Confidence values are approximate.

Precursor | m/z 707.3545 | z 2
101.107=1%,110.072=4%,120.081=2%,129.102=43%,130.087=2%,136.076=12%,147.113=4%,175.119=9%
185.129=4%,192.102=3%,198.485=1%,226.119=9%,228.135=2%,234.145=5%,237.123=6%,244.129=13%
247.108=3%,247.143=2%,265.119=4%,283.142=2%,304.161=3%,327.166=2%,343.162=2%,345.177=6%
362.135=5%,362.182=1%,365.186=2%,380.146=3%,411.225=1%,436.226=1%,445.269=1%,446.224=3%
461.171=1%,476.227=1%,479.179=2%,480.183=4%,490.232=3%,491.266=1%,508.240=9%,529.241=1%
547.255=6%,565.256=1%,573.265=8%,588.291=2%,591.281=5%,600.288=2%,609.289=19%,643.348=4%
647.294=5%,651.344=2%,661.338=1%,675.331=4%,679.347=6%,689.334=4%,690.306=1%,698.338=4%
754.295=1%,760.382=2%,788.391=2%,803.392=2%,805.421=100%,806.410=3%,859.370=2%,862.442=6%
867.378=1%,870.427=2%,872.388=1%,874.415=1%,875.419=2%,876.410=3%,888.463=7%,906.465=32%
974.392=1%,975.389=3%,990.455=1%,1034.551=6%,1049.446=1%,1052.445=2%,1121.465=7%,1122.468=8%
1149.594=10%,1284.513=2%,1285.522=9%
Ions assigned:
  101.107 Imm-K
  120.081 Imm-F
  136.076 Imm-Y
  175.119 y1
  237.123 a2
  244.129 int DK
  247.108 b2-H2O
  265.119 b2
  304.161 y2
  327.166 int TDK-H2O
  343.162 int TPGS
  345.177 int TDK
  362.135 b3-H2O
  380.146 b3
  446.224 int TDKT
  490.232 b4-H2O
  508.240 b4
  591.281 b5-H2O
  609.289 b5
  651.344 y5
  788.391 y7-NH3
  805.421 y7
  888.463 y8-H2O
  906.465 y8
  1034.551 y9
  1149.594 y10
Suggested sequence: YTDKTPGSFIER
P(correct): 0.99
Formula: C63H96N16O21 | Matched intensity: 57% | Measured neutral mass: 1412.694 Da | Stretches of unproven order: Y1-T2, P6-G7, S8-I10

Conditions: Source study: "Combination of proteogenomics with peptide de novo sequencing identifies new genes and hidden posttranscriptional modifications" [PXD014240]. The sample was obtained from Sordaria macrospora. Experimental condition: strain: R19027 (wild type); genotype: wild type; genome: PRJNA391581; material: mycelium; time: 7 days; medium: BMM liquid medium; method: trypsin digestion, pH 8. The proteins were cleaved with trypsin.